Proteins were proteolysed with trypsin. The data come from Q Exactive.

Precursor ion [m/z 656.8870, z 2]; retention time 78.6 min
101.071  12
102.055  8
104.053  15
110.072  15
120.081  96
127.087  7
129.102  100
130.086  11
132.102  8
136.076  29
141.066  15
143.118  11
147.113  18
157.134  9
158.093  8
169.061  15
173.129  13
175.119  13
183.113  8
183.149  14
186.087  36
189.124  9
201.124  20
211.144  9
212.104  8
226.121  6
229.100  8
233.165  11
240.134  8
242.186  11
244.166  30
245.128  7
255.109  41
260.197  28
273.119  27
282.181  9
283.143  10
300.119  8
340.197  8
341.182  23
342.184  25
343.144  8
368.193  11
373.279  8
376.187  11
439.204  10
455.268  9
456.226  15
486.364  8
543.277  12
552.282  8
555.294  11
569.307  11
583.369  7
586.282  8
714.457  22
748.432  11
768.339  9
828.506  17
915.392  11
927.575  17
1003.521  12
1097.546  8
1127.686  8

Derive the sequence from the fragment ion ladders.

The neutral mass of the precursor (m/z 656.8870, 2+) is 1311.759 Da.

y series from the C-terminal end, starting value H2O + H+ (19.018):
y1 132.102: +113.084 = L/I
y2 260.197: +128.095 = K
y3 373.279: +113.082 = L/I
y4 486.364: +113.085 = L/I
y6 714.457: +228.093 = possibly D + L/I, or E + V, or M + P, or N + N
y7 828.506: +114.049 = N
y8 927.575: +99.069 = V
y10 1127.686: +200.111 = possibly L/I + S, or T + V
What is left from the last y ion to MH+: 185.08 = possibly A + N, or G + Q

b series read N-terminus first; origin at a proton (1.007):
b2 186.087: +185.080 = possibly A + N, or G + Q
b3 273.119: +87.032 = S

Given the precursor mass, the b ion at 273.119 and the y ion at 927.575 break bonds that are 113.08 apart: L/I

These singly charged ions give only part of the sequence: [185.080]SLVN[228.093]LLKL. Any L could be I.

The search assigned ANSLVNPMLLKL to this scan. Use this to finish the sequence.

- AN: calculated 185.080, observed 185.080
- PM: calculated 228.093, observed 228.093
Calculated mass 1311.758 Da; observed 1311.759 Da.

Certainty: confident
Peak annotations: imm. M = 104.053; y1 = 132.102; a2 = 158.093; b2-NH3 = 169.061; b2 = 186.087; y2-H2O = 242.186; a3 = 245.128; b3-H2O = 255.109; y2 = 260.197; b3 = 273.119; internal-PML = 342.184; internal-NPM = 343.144; b4-H2O = 368.193; y3 = 373.279; internal-PMLL = 455.268; internal-NPML = 456.226; y4 = 486.364; y6 = 714.457; y7 = 828.506; y8 = 927.575; y10 = 1127.686